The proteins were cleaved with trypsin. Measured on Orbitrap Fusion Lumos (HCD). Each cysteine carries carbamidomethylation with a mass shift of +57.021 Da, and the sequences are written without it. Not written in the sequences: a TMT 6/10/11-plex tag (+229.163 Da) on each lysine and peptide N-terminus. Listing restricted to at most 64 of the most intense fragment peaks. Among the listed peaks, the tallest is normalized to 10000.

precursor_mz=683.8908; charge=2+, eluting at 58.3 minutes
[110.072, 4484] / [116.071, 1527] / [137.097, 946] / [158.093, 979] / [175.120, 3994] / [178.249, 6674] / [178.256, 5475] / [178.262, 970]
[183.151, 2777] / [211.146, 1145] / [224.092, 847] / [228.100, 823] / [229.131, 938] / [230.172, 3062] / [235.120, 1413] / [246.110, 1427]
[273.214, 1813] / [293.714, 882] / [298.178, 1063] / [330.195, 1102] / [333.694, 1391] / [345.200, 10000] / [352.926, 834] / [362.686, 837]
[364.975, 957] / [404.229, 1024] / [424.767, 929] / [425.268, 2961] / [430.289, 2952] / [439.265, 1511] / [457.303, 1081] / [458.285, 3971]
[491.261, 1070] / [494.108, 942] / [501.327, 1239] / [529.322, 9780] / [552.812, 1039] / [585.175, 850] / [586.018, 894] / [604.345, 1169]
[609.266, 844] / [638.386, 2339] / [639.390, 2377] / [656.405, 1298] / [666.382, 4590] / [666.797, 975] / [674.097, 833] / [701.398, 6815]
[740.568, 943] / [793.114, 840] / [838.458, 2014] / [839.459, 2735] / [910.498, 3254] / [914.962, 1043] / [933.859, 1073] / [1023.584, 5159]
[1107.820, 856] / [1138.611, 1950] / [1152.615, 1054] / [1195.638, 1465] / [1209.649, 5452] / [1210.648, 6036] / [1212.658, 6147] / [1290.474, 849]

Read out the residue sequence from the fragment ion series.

Precursor: m/z 683.8908; charge: 2+; neutral mass: 1365.767 Da.

For the y series, read from the C-terminus and start from water plus a proton (19.018):
y1 175.120: +156.102 = R
y? 404.229: +229.109 = a mass that would fit Q + T
y? 491.261: +87.032 = S
y? 604.345: +113.084 = L/I
y? 701.398: +97.053 = P
y? 838.458: +137.060 = H
Last y ion to MH+: 528.32 = a mass that would fit L/I + W, after taking off the terminal +229.16

b ladder from the N-terminus, baseline proton = 1.007:
b1 345.200: +344.193 = D with the terminal +229.16
b2 458.285: +113.085 = L/I
b3 529.322: +71.037 = A
b4 666.382: +137.060 = H

From these steps alone: DLAHPLS<229.109>R. Mass does not tell L from I, so L stands for either.

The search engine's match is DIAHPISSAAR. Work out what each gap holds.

229.109: SAA, 229.106 by calculation
The whole peptide comes to 1365.757 Da, against 1365.767 measured.

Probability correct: 99%
Ion assignments: 175.120 is y1 | 404.229 is y4 | 491.261 is y5 | 604.345 is y6 | 701.398 is y7 | 838.458 is y8 | 345.200 is b1 | 458.285 is b2 | 529.322 is b3 | 666.382 is b4 | 158.093 is y1-17 | 229.131 is y2-17 | 430.289 is a2 | 501.327 is a3 | 638.386 is a4 | 228.100 is int SSA-18 | 246.110 is int SSA | 298.178 is int PIS | 110.072 is immonium H | 230.172 is tag ion